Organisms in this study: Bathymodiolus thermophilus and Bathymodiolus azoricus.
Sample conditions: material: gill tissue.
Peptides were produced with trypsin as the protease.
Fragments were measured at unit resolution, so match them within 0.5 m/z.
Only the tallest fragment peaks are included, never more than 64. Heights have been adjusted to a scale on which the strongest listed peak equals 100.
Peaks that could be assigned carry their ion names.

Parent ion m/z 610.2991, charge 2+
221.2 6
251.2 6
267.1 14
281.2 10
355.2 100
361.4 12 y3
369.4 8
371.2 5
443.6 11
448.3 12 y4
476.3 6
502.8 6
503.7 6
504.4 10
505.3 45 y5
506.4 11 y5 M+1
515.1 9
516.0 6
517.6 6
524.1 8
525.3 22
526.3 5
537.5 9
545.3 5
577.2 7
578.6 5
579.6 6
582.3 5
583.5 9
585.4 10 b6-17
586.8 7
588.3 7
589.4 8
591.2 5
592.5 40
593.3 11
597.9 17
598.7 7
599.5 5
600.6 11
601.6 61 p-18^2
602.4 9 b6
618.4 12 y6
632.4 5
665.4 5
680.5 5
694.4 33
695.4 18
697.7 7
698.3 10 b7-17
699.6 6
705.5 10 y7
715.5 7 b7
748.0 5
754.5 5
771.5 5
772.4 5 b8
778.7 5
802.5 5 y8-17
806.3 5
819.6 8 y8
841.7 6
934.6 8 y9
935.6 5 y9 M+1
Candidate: GDIDNSIGSSVR [firm]
Calculated mass: 1218.5840 Da | Precursor error: -0.3 ppm | Intensity explained: 31% | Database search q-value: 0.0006